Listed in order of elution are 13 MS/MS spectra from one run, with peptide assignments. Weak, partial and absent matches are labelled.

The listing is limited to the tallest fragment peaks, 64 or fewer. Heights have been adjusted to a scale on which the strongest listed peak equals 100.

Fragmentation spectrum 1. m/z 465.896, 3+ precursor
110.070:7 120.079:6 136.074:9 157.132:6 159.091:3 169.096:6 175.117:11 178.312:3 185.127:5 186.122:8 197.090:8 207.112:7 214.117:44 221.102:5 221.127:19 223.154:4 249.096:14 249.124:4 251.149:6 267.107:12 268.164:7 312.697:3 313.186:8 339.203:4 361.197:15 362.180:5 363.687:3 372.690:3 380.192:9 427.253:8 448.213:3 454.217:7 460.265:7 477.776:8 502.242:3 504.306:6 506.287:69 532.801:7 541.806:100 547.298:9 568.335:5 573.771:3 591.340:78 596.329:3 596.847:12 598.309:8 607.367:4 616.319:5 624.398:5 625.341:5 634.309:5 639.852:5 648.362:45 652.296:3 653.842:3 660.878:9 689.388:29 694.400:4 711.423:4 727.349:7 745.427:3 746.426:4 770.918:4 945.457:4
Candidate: EHIASGGQS[Dehydrated]SVWR 0.85
Calculated monoisotopic mass: 1394.6691 Da | Explained intensity: 17% | Order not fixed by the main ion series: E1-H2, S5-G7
Fragment assignments: imm H at 110.070 | imm W at 159.091 | y1 at 175.117 | b2-H2O at 249.096 | b2 at 267.107 | y2 at 361.197 | b3-H2O at 362.180 | y6-H2O 2+ at 363.687 | y6 2+ at 372.690 | b3 at 380.192 | y3 at 460.265 | y4 at 547.298 | y5-H2O at 598.309 | y5 at 616.319 | b7 at 652.296 | y6-NH3 at 727.349 | y9 at 945.457

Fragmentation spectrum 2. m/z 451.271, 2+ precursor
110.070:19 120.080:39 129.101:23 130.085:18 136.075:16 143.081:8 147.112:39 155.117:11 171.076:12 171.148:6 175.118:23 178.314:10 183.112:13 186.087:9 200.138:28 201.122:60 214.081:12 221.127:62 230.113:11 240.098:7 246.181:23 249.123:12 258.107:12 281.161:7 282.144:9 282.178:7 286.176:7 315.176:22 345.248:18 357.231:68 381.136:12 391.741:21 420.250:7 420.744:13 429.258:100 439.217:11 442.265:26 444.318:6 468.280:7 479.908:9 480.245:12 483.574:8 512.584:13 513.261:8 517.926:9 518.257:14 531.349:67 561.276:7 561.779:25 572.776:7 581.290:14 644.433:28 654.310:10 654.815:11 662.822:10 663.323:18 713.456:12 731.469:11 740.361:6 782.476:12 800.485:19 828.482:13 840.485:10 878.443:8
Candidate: TS[Dehydrated]SISVVVK 0.70; or TSS[Dehydrated]ISVVVK 0.10; or T[Dehydrated]SSISVVVK 0.05
The peaks do not settle the modification site.
Fragment assignments for the first candidate: y1-H2O at 129.101 | y1-NH3 at 130.085 | a2 at 143.081 | y1 at 147.112 | b2 at 171.076 | a3 at 230.113 | b3-H2O at 240.098 | y2 at 246.181 | b3 at 258.107 | internal SVV at 286.176 | y3 at 345.248 | y7-H2O 2+ at 357.231 | y8-H2O 2+ at 391.741 | p-H2O 2+ at 442.265 | y4 at 444.318 | y5 at 531.349 | y6 at 644.433 | y7-H2O at 713.456 | y7 at 731.469 | y8-H2O at 782.476 | y8 at 800.485

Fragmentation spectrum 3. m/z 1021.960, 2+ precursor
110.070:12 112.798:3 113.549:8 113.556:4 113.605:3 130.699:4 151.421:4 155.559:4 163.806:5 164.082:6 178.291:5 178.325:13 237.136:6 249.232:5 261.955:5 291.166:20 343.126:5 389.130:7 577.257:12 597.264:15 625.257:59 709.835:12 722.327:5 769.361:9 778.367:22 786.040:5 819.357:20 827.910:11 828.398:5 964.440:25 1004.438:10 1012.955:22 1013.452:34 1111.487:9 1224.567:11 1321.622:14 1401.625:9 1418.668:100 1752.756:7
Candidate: N[Deamidated]GTDVHPGANFINQGGGDGSK 0.90
Calculated monoisotopic mass: 2041.9090 Da | Explained intensity: 78% | Order not fixed by the main ion series: G2-D4, G8-F11, N13-Q14, G15-D18, G19-K21
Fragment assignments: imm H at 110.070 | internal VH at 237.136 | y3 at 291.166 | b4 at 389.130 | y7 at 577.257 | a6 at 597.264 | b6 at 625.257 | y15 2+ at 709.835 | y16-H2O 2+ at 769.361 | y16 2+ at 778.367 | y9 at 819.357 | y20 2+ at 964.440 | p-H2O 2+ at 1012.955 | p-NH3 2+ at 1013.452 | b11 at 1111.487 | b12 at 1224.567 | y14 at 1321.622 | y15 at 1418.668 | b18 at 1752.756

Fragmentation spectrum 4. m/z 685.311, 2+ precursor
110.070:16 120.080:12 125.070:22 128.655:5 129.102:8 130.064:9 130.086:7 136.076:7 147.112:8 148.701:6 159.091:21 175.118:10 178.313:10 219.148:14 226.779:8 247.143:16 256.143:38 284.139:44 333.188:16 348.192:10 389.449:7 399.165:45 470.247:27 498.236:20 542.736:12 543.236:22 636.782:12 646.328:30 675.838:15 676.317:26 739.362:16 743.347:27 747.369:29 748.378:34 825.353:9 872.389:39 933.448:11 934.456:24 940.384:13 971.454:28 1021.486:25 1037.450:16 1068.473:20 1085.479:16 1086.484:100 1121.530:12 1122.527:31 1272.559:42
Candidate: PWDVEGTDHWK 0.99
Calculated monoisotopic mass: 1368.6099 Da | Explained intensity: 52% | Order not fixed by the main ion series: G6-D8
Fragment assignments: imm H at 110.070 | y1-H2O at 129.102 | y1-NH3 at 130.086 | y1 at 147.112 | imm W at 159.091 | a2 at 256.143 | b2 at 284.139 | y2 at 333.188 | b3 at 399.165 | y3 at 470.247 | b4 at 498.236 | y10 2+ at 636.782 | y6 at 743.347 | y7 at 872.389 | y8 at 971.454 | y9-H2O at 1068.473 | y9 at 1086.484 | y10 at 1272.559

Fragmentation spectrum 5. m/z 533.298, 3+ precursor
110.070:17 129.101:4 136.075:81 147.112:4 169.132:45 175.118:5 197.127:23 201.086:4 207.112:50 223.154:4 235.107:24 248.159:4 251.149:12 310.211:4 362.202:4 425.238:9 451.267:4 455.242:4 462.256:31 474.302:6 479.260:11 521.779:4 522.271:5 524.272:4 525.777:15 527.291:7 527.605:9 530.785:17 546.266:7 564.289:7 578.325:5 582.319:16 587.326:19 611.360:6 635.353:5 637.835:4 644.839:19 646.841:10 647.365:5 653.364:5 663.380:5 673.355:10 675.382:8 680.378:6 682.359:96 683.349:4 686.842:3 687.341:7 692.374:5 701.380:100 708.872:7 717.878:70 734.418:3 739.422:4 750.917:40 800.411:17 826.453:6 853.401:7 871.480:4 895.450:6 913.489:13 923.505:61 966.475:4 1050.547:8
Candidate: PVLDLHPSQHSVLR 0.99
Calculated monoisotopic mass: 1596.8736 Da | Explained intensity: 48% | Order not fixed by the main ion series: S11-L13
Fragment assignments: imm H at 110.070 | a2 at 169.132 | y1 at 175.118 | b2 at 197.127 | internal LH-CO at 223.154 | internal LH at 251.149 | b3 at 310.211 | b4 at 425.238 | y8 2+ at 462.256 | y4 at 474.302 | internal LDLH at 479.260 | y9-H2O 2+ at 521.779 | y9-NH3 2+ at 522.271 | p-H2O 3+ at 527.291 | y9 2+ at 530.785 | y10-H2O 2+ at 578.325 | y10 2+ at 587.326 | y5 at 611.360 | y11 2+ at 644.839 | b12-H2O 2+ at 646.841 | b6 at 675.382 | y12-H2O 2+ at 692.374 | y12 2+ at 701.380 | y6 at 739.422 | y13 2+ at 750.917 | y7 at 826.453 | y8 at 923.505

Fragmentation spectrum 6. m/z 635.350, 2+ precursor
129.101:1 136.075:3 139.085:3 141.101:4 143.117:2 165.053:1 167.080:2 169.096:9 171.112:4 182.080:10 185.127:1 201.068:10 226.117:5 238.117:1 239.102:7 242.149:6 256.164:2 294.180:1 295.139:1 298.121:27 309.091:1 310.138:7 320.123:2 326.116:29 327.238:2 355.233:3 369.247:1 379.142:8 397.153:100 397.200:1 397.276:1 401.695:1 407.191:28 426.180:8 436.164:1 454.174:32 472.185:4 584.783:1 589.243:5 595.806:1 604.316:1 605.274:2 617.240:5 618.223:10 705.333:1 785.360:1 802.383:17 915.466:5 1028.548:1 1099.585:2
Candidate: VAALLPNQYH[Oxidation]K 0.35
Fragment assignments: y1-H2O at 129.101 | imm Y at 136.075 | a2 at 143.117 | b2 at 171.112 | b3 at 242.149 | a4 at 327.238 | b4 at 355.233 | y6 2+ at 401.695 | y5 at 705.333 | y6-NH3 at 785.360 | y6 at 802.383 | y7 at 915.466 | y8 at 1028.548 | y9 at 1099.585

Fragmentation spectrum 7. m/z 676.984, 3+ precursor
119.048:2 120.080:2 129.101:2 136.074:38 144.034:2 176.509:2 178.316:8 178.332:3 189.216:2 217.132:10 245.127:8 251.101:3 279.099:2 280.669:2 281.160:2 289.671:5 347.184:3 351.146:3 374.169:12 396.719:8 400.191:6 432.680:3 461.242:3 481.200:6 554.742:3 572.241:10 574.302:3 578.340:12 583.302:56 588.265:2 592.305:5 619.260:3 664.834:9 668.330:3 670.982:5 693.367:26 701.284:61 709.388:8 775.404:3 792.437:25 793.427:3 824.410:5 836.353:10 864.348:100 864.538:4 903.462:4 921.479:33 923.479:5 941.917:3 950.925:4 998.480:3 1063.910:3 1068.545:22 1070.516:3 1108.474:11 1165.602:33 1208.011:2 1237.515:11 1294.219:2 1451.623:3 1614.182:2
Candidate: RQN[Deamidated]GDEYPFEVDQFRK 0.90; or RQ[Deamidated]NGDEYPFEVDQFRK 0.05
The peaks do not settle the modification site.
Calculated monoisotopic mass: 2027.9337 Da | Explained intensity: 87% | Order not fixed by the main ion series: R1-N3, G4-D5, Q13-R15
Fragment assignments for the first candidate: imm F at 120.080 | y1-H2O at 129.101 | imm Y at 136.074 | y3-NH3 2+ at 217.132 | internal PF at 245.127 | y4-NH3 2+ at 281.160 | y4 2+ at 289.671 | y5 2+ at 347.184 | b6 2+ at 351.146 | internal PFE at 374.169 | y6 2+ at 396.719 | b3 at 400.191 | b7 2+ at 432.680 | y7 2+ at 461.242 | b8 2+ at 481.200 | b9 2+ at 554.742 | b5 at 572.241 | y9-H2O 2+ at 574.302 | y4 at 578.340 | y9 2+ at 583.302 | internal PFEVD at 588.265 | b10 2+ at 619.260 | y10 2+ at 664.834 | p-H2O 3+ at 670.982 | y5 at 693.367 | b6 at 701.284 | y6-NH3 at 775.404 | y6 at 792.437 | a7 at 836.353 | b7 at 864.348 | y7-H2O at 903.462 | y7 at 921.479 | b15 2+ at 941.917 | y8 at 1068.545 | b9 at 1108.474 | y9 at 1165.602 | b10 at 1237.515

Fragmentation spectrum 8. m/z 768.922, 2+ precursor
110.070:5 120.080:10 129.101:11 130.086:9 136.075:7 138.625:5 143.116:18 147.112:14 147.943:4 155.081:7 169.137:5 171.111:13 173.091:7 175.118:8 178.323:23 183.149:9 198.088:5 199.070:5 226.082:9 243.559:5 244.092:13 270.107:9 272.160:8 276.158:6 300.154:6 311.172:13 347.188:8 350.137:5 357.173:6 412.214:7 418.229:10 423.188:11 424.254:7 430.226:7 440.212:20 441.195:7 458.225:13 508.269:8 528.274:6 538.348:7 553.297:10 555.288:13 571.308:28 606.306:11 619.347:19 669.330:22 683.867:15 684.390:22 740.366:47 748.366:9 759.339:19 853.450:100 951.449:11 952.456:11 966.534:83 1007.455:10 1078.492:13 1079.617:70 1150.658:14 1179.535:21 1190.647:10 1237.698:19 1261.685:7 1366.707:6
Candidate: GLESALILANHAAEK 0.99
Calculated monoisotopic mass: 1535.8308 Da | Explained intensity: 66% | Species: Rhodotorula toruloides | Order not fixed by the main ion series: G1-L2
Fragment assignments: imm H at 110.070 | y1-H2O at 129.101 | y1-NH3 at 130.086 | a2 at 143.116 | y1 at 147.112 | b2 at 171.111 | a3 at 272.160 | y2 at 276.158 | b3 at 300.154 | y3 at 347.188 | y4 at 418.229 | a5 at 430.226 | b5-H2O at 440.212 | b5 at 458.225 | b6-H2O at 553.297 | y5 at 555.288 | b6 at 571.308 | y12 2+ at 619.347 | y6 at 669.330 | y13 2+ at 683.867 | b7 at 684.390 | y7 at 740.366 | y8 at 853.450 | y9 at 966.534 | y10 at 1079.617 | y11 at 1150.658 | b12 at 1190.647 | y12 at 1237.698 | b13 at 1261.685

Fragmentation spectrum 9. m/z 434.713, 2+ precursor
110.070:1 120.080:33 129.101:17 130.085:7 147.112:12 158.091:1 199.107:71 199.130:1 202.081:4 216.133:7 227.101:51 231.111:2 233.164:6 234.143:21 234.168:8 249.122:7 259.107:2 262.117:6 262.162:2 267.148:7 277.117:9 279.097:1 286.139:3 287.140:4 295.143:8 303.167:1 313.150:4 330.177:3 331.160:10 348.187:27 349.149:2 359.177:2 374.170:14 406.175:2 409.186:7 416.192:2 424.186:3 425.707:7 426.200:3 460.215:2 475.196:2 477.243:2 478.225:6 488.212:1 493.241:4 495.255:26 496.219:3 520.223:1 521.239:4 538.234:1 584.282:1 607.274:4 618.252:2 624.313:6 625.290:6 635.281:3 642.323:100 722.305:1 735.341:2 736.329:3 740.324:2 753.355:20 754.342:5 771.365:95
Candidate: PEFFNSK 0.99
Calculated monoisotopic mass: 867.4127 Da | Explained intensity: 92% | Order not fixed by the main ion series: none
Fragment assignments: imm F at 120.080 | y1-H2O at 129.101 | y1-NH3 at 130.085 | y1 at 147.112 | a2 at 199.107 | internal NS at 202.081 | y2-H2O at 216.133 | b2 at 227.101 | y2 at 234.143 | internal EF-CO at 249.122 | internal EF-H2O at 259.107 | internal FN at 262.117 | internal FF-CO at 267.148 | internal EF at 277.117 | internal FF at 295.143 | y5-NH3 2+ at 313.150 | y3-H2O at 330.177 | y3-NH3 at 331.160 | y3 at 348.187 | internal FNS at 349.149 | b3 at 374.170 | internal EFF-H2O at 406.175 | internal FFN at 409.186 | internal EFF at 424.186 | p-H2O 2+ at 425.707 | p-NH3 2+ at 426.200 | y4-H2O at 477.243 | y4-NH3 at 478.225 | a4 at 493.241 | y4 at 495.255 | internal FFNS at 496.219 | b4 at 521.239 | b5-NH3 at 618.252 | y5-H2O at 624.313 | y5-NH3 at 625.290 | b5 at 635.281 | y5 at 642.323 | b6 at 722.305 | y6-H2O at 753.355 | y6-NH3 at 754.342 | y6 at 771.365

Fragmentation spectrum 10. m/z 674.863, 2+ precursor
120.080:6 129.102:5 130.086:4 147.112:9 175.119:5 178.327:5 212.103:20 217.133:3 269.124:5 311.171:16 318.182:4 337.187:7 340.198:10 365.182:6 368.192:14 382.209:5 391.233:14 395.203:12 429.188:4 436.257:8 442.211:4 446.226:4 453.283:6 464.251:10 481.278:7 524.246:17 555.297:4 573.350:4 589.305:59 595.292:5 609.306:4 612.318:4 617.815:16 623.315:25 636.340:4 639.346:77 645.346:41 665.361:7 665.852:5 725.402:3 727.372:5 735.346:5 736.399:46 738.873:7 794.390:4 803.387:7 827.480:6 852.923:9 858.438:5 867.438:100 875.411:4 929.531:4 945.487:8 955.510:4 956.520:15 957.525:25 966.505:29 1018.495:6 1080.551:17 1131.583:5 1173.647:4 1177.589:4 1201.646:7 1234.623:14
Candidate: IGPNVMLVEGYR isolated at M+1 0.90
Calculated monoisotopic mass: 1346.7017 Da | Explained intensity: 56% | Order not fixed by the main ion series: G10-Y11
Fragment assignments: y1 at 175.119 | internal PN at 212.103 | internal GPN at 269.124 | internal PNV at 311.171 | b4-NH3 at 365.182 | internal GPNV at 368.192 | b4 at 382.209 | y3 at 395.203 | internal PNVM at 442.211 | a5 at 453.283 | b5-NH3 at 464.251 | b5 at 481.278 | y4 at 524.246 | internal PNVML at 555.297 | y10 2+ at 589.305 | b6-NH3 at 595.292 | y11-NH3 2+ at 609.306 | b6 at 612.318 | y11 2+ at 617.815 | y5 at 623.315 | b7 at 725.402 | y6 at 736.399 | y7 at 867.438 | y8 at 966.505 | y9 at 1080.551 | y11 at 1234.623

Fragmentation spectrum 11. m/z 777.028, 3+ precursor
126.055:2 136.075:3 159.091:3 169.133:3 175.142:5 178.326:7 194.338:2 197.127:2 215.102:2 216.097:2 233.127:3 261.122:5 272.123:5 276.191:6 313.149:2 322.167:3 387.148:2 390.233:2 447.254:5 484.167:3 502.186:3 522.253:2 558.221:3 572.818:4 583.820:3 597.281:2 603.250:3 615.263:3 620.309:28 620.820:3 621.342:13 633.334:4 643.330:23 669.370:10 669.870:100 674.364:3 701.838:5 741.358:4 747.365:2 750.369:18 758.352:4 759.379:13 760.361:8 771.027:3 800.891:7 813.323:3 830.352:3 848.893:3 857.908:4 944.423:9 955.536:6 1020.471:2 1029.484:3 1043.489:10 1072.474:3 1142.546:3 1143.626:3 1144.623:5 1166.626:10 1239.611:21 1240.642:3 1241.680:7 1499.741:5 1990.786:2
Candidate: DGVN[Deamidated]DLNTPYPVVDADPHFSR 0.99
Calculated monoisotopic mass: 2328.0659 Da | Explained intensity: 46% | Species: Rhodotorula toruloides | Order not fixed by the main ion series: D1-V3, D14-A15, P17-R21
Fragment assignments: imm Y at 136.075 | internal PV-CO at 169.133 | internal PV at 197.127 | internal VN[Deamidated] at 215.102 | internal NT at 216.097 | internal PY-CO at 233.127 | internal PY at 261.122 | b3 at 272.123 | internal NTP at 313.149 | y5 2+ at 322.167 | b4 at 387.148 | b5-H2O at 484.167 | b5 at 502.186 | y9 2+ at 522.253 | b6 at 615.263 | y11 2+ at 620.309 | y5 at 643.330 | y12 2+ at 701.838 | y13-H2O 2+ at 741.358 | y13 2+ at 750.369 | y6 at 758.352 | p-H2O 3+ at 771.027 | y14 2+ at 800.891 | b8-NH3 at 813.323 | b8 at 830.352 | y15-H2O 2+ at 848.893 | y15 2+ at 857.908 | y8 at 944.423 | y18-H2O 2+ at 1020.471 | y18 2+ at 1029.484 | y9 at 1043.489 | b10-H2O at 1072.474 | y10 at 1142.546 | y11 at 1239.611 | y13 at 1499.741

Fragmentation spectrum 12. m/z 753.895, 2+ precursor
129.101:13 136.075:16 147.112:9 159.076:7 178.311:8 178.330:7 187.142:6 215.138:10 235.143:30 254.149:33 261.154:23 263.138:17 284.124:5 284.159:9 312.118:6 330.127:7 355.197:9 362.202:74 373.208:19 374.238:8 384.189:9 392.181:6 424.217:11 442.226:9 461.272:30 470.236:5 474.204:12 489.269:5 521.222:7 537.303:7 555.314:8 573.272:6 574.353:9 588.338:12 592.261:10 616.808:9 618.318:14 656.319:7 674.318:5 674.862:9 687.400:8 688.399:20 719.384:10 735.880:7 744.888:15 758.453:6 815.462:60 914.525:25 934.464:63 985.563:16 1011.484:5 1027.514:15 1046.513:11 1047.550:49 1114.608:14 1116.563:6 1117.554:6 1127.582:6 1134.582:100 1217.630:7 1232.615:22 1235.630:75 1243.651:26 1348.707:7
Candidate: YVEEAVGAVVDGLGK isolated at M+1 0.98
Calculated monoisotopic mass: 1504.7773 Da | Explained intensity: 31% | Order not fixed by the main ion series: Y1-V2, G7-A8, G12-G14
Fragment assignments: y1-H2O at 129.101 | imm Y at 136.075 | y1 at 147.112 | a2 at 235.143 | b2 at 263.138 | internal EEA-H2O at 312.118 | internal EEA at 330.127 | y4 at 374.238 | b3 at 392.181 | y5 at 489.269 | b4 at 521.222 | y6 at 588.338 | b5 at 592.261 | y7 at 687.400 | y7 isotope at 688.399 | p-NH3 2+ at 744.888 | y9 at 815.462 | y10 at 914.525 | y11 at 985.563 | y12 at 1114.608 | y13 at 1243.651

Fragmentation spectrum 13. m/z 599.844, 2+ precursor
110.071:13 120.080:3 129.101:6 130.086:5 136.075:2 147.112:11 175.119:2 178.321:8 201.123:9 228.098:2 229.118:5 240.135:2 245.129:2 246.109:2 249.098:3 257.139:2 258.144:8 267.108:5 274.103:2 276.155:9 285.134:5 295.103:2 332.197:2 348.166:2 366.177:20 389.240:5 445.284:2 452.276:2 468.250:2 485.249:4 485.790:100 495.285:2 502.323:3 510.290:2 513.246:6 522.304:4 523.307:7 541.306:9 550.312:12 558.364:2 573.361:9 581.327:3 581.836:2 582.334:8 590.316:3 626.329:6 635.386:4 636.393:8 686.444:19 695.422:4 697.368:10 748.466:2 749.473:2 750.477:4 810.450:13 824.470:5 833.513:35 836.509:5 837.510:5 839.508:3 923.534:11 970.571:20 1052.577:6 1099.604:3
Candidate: VEHFLALLEK 0.99
Calculated monoisotopic mass: 1197.6758 Da | Explained intensity: 79% | Order not fixed by the main ion series: none
Fragment assignments: imm H at 110.071 | imm F at 120.080 | y1-H2O at 129.101 | y1-NH3 at 130.086 | y1 at 147.112 | a2 at 201.123 | b2 at 229.118 | internal EH-H2O at 249.098 | internal HF-CO at 257.139 | y2-H2O at 258.144 | internal EH at 267.108 | y2 at 276.155 | internal HF at 285.134 | internal FLA at 332.197 | b3-H2O at 348.166 | b3 at 366.177 | y3 at 389.240 | internal FLAL at 445.284 | a4 at 485.249 | y8 2+ at 485.790 | y4 at 502.323 | b4 at 513.246 | y9-H2O 2+ at 541.306 | y9 2+ at 550.312 | y5 at 573.361 | b5 at 626.329 | y6 at 686.444 | b6 at 697.368 | b7 at 810.450 | y7 at 833.513 | b8 at 923.534 | y8 at 970.571 | b9 at 1052.577 | y9 at 1099.604

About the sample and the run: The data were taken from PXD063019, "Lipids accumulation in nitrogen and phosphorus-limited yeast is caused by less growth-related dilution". Species in the dataset: Yarrowia lipolytica and Rhodotorula toruloides. enzyme=trypsin. The data were collected using HCD fragmentation.